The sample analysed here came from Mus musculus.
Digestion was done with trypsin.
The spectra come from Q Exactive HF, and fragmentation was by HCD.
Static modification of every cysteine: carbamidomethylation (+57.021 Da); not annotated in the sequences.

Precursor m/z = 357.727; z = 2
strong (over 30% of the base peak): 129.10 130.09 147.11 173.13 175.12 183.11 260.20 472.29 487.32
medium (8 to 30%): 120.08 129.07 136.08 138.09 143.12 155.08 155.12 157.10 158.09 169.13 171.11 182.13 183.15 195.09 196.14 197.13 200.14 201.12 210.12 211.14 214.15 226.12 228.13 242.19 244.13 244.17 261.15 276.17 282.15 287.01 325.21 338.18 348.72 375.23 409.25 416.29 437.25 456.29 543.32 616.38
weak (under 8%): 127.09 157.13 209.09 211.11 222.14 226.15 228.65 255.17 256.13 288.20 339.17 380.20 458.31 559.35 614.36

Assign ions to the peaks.
147.11 y1 +K, 260.20 y2 +I, 416.29 y4 +GV, 487.32 y5 +A, 244.17 y5^2, 228.13 b2 +QV, 129.10 y1-H2O, 130.09 y1-NH3, 242.19 y2-H2O, 210.12 b2-H2O, 211.11 b2-NH3, 282.15 b3-NH3, 338.18 b4-H2O, 339.17 b4-NH3, 437.25 b5-H2O, 200.14 a2, 348.72 p-H2O^2

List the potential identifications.
QVAGVIK, probability 0.99

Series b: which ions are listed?
b2.

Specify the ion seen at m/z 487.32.
The peak at m/z 487.32 is y5: the last 5 residues (AGVIK), charge 1+.

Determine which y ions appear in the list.
y1, y2, y4 and y5.

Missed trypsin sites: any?
Missed cleavages: none.